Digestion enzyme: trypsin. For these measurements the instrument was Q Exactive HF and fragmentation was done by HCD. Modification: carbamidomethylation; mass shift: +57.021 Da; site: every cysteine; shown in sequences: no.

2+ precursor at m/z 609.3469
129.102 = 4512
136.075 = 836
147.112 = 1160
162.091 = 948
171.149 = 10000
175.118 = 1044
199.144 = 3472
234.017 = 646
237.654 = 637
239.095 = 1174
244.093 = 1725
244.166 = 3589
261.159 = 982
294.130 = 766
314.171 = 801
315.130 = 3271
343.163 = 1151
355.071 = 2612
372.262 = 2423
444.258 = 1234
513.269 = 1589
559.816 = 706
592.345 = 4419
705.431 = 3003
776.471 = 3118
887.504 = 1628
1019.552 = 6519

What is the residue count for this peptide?
Length: 11 residues.

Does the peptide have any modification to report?
No, there is none to report.

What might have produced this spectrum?
VVDQALGYKPK (prob. 99%)

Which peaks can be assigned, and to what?
129.102 y1-H2O
136.075 imm Y
147.112 y1
171.149 a2
199.144 b2
244.093 internal-DQ
244.166 y2
314.171 b3
315.130 internal-DQA
343.163 internal-VDQ
372.262 y3
444.258 y8-NH3++
513.269 b5
559.816 y10++
592.345 y5
705.431 y6
776.471 y7
887.504 y8-NH3
1019.552 y9

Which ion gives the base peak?
mz=171.149; ion=a2; description=the first 2 residues (VV), charge 1+, minus CO